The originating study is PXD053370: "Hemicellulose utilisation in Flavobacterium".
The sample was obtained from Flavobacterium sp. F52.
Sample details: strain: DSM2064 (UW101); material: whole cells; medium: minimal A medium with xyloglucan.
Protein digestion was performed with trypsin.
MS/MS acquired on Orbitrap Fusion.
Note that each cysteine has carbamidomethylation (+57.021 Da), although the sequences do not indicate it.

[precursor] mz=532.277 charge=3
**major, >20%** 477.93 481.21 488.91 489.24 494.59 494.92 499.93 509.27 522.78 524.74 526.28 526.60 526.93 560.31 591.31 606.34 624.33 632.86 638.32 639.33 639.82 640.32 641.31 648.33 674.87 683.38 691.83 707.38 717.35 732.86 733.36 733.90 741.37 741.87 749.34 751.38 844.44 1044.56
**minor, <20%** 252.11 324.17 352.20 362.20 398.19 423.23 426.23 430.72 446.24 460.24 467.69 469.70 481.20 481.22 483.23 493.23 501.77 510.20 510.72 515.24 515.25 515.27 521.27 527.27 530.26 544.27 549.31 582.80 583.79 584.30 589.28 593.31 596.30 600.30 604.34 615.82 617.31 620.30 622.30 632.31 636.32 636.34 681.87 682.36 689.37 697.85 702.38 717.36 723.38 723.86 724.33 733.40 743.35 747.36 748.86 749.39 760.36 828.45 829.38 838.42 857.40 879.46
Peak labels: 352.20 is int. LHT, 515.25 is b9-NH3^2, 522.78 is y9^2, 526.28 is p-H2O^3, 526.60 is p-NH3^3, 549.31 is y4, 582.80 is y10-NH3^2, 591.31 is y10^2, 606.34 is y5, 620.30 is b5-H2O, 639.33 is y11-H2O^2, 639.82 is y11-NH3^2, 640.32 is y11-NH3^2 M+1, 648.33 is y11^2, 689.37 is y6-H2O, 707.38 is y6, 732.86 is y12-NH3^2, 733.36 is y12-NH3^2 M+1, 741.37 is y12^2, 741.87 is y12^2 M+1, 751.38 is b6, 844.44 is y7, 1044.56 is y9
Candidate: IWNHSLHTGQVFR, almost certain, 99%
Formula: C73H107N23O18; Monoisotopic mass: 1593.8164 Da; Backbone bonds with an ion: 8 of 12; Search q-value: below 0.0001; Neutral mass: 1593.809 Da; Residues whose order the peaks leave open: S5-L6, Q10-R13